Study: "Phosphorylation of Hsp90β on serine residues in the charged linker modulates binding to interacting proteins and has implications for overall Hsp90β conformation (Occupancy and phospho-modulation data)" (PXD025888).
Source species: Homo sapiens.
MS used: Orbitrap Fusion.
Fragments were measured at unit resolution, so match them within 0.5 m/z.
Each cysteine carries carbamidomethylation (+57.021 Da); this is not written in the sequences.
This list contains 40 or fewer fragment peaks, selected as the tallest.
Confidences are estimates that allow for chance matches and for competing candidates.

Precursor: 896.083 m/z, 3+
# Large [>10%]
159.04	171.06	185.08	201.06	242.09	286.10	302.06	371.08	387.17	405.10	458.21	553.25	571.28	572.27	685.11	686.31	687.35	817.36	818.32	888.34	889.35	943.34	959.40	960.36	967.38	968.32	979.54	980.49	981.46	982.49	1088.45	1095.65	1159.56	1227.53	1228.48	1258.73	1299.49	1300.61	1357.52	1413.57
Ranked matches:
1. AVDWIFSHIDDLDAEAAMDISEGR[Label:13C(6)15N(4)], probability 0.99
Modifications: a heavy SILAC label on R24; Share of listed intensity explained: 62%; Backbone bonds with an ion: 14 of 23; From protein: Ubiquitin carboxyl-terminal hydrolase 5 (USP5, P45974); Location: 755-778; Taxon: Homo sapiens
Fragment matches: Imm-W (159.04); b2 (171.06); y1 (185.08); y2 (242.09); b3 (286.10); y3 (371.08); y4 (458.21); y5-H2O (553.25); y5 (571.28); y5 13C (572.27); y6 (686.31); y6 13C (687.35); y7 (817.36); y7 13C (818.32); y8 (888.34); y8 13C (889.35); y9 (959.40); y9 13C (960.36); y10 (1088.45); y11 (1159.56); y22^2+ (1258.73); b11 (1299.49)